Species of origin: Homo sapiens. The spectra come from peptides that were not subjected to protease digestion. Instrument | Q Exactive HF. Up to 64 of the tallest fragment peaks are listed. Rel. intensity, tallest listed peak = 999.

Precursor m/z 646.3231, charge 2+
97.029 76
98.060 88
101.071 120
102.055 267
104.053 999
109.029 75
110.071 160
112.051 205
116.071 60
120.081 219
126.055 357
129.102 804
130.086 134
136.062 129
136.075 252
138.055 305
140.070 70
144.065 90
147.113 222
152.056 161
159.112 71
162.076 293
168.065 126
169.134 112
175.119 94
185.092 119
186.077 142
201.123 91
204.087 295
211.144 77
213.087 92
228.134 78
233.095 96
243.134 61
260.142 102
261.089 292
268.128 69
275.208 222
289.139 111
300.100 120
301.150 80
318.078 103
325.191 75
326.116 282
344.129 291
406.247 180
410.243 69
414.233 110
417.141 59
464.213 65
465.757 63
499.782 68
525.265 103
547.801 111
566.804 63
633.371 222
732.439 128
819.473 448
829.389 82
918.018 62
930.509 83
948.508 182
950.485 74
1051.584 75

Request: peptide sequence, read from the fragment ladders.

The precursor is at m/z 646.3231, its charge is 2+, and its neutral mass is 1290.632 Da.

The y series goes from the C-terminus, and its starting value is water plus a proton (19.018):
y1 147.113: +128.095 = K
y2 275.208: +128.095 = K
y3 406.247: +131.039 = M
y5 633.371: +227.124 = a gap, perhaps A + R, or L/I + N, or Q + V
y6 732.439: +99.068 = V
y7 819.473: +87.034 = S
y8 948.508: +129.035 = E
Spacing between the final y ion and MH+: 343.13 = a stretch of undetermined residues

b series, read from the N-terminus, beginning at a proton (1.007):
b2 213.087: +212.080 = a gap, perhaps D + P
b3 344.129: +131.042 = M

Together the steps give (212.080 Da)MESV(227.124 Da)MKK, with each open stretch written as its mass.

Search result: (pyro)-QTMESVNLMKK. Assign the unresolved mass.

Gap 212.080 -> (pyro)-QT (212.080)
Gap 227.124 -> NL (227.127)
The whole peptide comes to 1290.631 Da, against 1290.632 measured.

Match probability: 99%
Fragment assignments:
147.113	y1 +K
275.208	y2 +K
406.247	y3 +M
633.371	y5 +NL
732.439	y6 +V
819.473	y7 +S
410.243	y7²⁺
948.508	y8 +E
213.087	b2 +(pyro)-QT
344.129	b3 +M
129.102	y1-H2O
130.086	y1-NH3
930.509	y8-H2O
465.757	y8-H2O²⁺
326.116	b3-H2O
185.092	a2
301.150	internal-SVN
414.233	internal-SVNL
101.071	immonium Q
102.055	immonium E
104.053	immonium M